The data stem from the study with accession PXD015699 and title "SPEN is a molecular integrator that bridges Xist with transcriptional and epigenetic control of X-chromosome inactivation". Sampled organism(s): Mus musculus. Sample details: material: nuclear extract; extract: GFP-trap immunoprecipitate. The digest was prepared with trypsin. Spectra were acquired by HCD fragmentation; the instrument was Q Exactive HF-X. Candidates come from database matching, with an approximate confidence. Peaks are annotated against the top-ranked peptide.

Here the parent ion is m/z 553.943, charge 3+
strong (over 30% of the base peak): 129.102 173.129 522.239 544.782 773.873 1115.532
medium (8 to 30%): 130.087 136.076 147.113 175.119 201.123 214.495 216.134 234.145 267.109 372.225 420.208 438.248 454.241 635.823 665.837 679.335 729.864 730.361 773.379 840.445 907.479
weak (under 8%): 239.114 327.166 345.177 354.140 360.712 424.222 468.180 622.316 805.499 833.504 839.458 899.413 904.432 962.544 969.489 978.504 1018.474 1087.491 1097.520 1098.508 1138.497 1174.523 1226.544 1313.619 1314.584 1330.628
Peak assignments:
147.11  y1 +K
234.15  y2 +S
420.21  y4 +GE
904.43  y8
1018.47  y9 +N
1115.53  y10 +P
622.32  y11++ +K
665.84  y12++ +S
730.36  y13++ +E
773.87  y14++ +S
201.12  b2 +LS
129.10  y1-H2O
130.09  y1-NH3
216.13  y2-H2O
345.18  y3-H2O
1097.52  y10-H2O
1098.51  y10-NH3
1313.62  y12-NH3
173.13  a2
Peptide call: LSESKPNENQLGESK [99%]
Mods: none; Calculated monoisotopic mass: 1658.8111 Da; Explained intensity: 56%; Cleavages seen: 10 of 14; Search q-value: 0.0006; From protein: Nipped-B-like protein (Nipbl, Q6KCD5); Protein positions: 620-634; Residues whose order the peaks leave open: E8-L11, G12-E13